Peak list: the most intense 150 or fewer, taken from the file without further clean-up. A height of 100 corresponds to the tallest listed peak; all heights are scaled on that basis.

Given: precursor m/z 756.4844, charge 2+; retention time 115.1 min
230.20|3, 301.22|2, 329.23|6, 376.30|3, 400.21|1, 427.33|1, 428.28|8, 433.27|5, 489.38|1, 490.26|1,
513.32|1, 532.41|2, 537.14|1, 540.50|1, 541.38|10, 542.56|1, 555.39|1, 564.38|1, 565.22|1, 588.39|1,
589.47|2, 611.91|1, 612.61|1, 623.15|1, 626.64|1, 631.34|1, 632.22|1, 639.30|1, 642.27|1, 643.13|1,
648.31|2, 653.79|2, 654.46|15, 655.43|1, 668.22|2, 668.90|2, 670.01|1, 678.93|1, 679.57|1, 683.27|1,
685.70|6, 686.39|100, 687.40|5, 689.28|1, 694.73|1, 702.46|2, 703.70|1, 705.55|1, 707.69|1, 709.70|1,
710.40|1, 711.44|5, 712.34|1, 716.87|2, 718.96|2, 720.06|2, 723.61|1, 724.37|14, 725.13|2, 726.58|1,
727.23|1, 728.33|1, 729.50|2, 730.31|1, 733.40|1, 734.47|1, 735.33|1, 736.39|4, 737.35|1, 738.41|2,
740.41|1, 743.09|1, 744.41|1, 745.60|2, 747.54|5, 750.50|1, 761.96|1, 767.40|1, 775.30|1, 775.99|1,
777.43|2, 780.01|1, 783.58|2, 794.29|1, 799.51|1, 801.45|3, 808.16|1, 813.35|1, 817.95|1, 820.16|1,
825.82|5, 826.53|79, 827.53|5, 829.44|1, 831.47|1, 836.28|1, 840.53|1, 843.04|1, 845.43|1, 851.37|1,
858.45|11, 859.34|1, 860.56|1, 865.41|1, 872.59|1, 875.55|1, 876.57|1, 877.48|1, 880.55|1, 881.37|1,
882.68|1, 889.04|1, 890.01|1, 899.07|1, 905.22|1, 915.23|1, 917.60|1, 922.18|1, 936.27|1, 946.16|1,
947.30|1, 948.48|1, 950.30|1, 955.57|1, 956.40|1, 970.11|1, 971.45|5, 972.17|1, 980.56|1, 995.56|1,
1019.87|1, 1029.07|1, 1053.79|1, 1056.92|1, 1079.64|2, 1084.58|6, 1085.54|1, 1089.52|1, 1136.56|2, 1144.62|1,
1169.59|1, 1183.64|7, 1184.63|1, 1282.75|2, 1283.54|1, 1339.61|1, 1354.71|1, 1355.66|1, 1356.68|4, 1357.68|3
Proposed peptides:
1) [TMT6plex]-VVLLGDPGVGK[TMT6plex] | very high
Modifications: a TMT 6/10/11-plex tag on the N-terminus and a TMT 6/10/11-plex tag on K11
Chemical formula: C64[13C]8H124N14[15N]2O18
Precursor mass error: +3.6 ppm
Matched intensity: 66%
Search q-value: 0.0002
Taxon: Homo sapiens
Observed mass: 1510.954 Da
Annotated peaks: 301.22 (a(1)), 329.23 (b(1)), 376.30 (y(1)), 428.28 (b(2)), 433.27 (y(2)), 541.38 (b(3)), 542.56 (b(3) isotope), 654.46 (b(4)), 655.43 (b(4) isotope), 686.39 (y(5)), 687.40 (y(5) isotope), 711.44 (b(5)), 712.34 (b(5) isotope), 747.54 (precursor-H2O++), 783.58 (y(6)-H2O), 801.45 (y(6)), 826.53 (b(6)), 827.53 (b(6) isotope), 858.45 (y(7)), 859.34 (y(7) isotope), 971.45 (y(8)), 1079.64 (b(9)), 1084.58 (y(9)), 1085.54 (y(9) isotope), 1183.64 (y(10)), 1184.63 (y(10) isotope)

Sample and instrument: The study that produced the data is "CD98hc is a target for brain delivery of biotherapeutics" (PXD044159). Origin (species): Homo sapiens. The proteins were cleaved with trypsin. The peptide ions were fragmented by CID; the mass spectrometer was Orbitrap Fusion. Low-resolution MS/MS; allow 0.5 m/z on fragment masses.